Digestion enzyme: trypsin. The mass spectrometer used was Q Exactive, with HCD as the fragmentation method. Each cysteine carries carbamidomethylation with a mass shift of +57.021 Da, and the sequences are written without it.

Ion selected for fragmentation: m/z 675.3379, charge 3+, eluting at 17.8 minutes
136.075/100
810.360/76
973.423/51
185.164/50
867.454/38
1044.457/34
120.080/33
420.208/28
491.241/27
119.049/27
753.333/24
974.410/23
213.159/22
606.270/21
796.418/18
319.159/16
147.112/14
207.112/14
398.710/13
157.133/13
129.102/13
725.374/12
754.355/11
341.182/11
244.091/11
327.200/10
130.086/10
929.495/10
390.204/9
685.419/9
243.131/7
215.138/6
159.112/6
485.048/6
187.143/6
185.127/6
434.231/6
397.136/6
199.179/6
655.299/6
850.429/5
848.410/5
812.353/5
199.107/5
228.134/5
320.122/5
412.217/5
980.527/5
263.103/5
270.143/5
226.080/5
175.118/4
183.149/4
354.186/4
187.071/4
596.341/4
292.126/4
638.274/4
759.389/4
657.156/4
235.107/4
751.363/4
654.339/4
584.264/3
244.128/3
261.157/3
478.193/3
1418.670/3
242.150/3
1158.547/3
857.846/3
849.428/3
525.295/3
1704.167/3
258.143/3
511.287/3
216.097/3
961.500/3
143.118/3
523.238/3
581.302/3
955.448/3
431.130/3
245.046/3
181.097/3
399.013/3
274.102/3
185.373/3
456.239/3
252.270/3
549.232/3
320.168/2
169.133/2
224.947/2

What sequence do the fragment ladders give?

Precursor m/z 675.3379 at 3+ works out to 2022.992 Da neutral mass.

Reading the y ions from the C-terminus, with water plus a proton (19.018) as the start:
y1 147.112: +128.094 = K
y3 319.159: +172.047 = possibly D + G
y4 420.208: +101.049 = T
y5 491.241: +71.033 = A
y6 606.270: +115.029 = D
y7 753.333: +147.063 = F
y8 810.360: +57.027 = G
y9 973.423: +163.063 = Y
y10 1044.457: +71.034 = A
How far from the last y ion to MH+? 979.54 = a stretch of undetermined residues

b fragments, read from the N-terminus, starting with one proton (1.007):
b2 213.159: +212.152 = possibly L/I + V
b3 327.200: +114.041 = N
b4 456.239: +129.039 = E
b6 654.339: +198.100 = possibly P + T
b7 725.374: +71.035 = A
b8 796.418: +71.044 = A
b9 867.454: +71.036 = A
b10 980.527: +113.073 = L/I

Sequence with mass gaps: [212.152 Da]NE[198.100 Da]AAALAYGFDAT[172.047 Da]K. Each L may be isoleucine.

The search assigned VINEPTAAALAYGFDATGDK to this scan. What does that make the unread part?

VI weighs 212.152, for the gap of 212.152.
PT weighs 198.100, for the gap of 198.100.
GD weighs 172.048, for the gap of 172.047.
Whole peptide: calculated 2022.990 Da, measured 2022.992.

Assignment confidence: confident, 99%
Labelled peaks: 147.112 = y1 | 319.159 = y3 | 420.208 = y4 | 491.241 = y5 | 606.270 = y6 | 753.333 = y7 | 810.360 = y8 | 973.423 = y9 | 1044.457 = y10 | 213.159 = b2 | 327.200 = b3 | 456.239 = b4 | 654.339 = b6 | 725.374 = b7 | 796.418 = b8 | 867.454 = b9 | 980.527 = b10 | 129.102 = y1-H2O | 130.086 = y1-NH3 | 244.128 = y2-H2O | 849.428 = b9-H2O | 850.429 = b9-NH3 | 185.164 = a2 | 157.133 = internal-AL-CO | 181.097 = internal-PT-H2O | 185.127 = internal-AL | 187.071 = internal-DA | 199.107 = internal-PT | 207.112 = internal-AY-CO | 216.097 = internal-NE-CO | 226.080 = internal-NE-H2O | 228.134 = internal-IN | 235.107 = internal-AY | 244.091 = internal-NE | 263.103 = internal-FD | 270.143 = internal-PTA | 274.102 = internal-TGD | 292.126 = internal-AYG | 320.122 = internal-GFD | 341.182 = internal-PTAA | 412.217 = internal-PTAAA | 120.080 = imm. F | 136.075 = imm. Y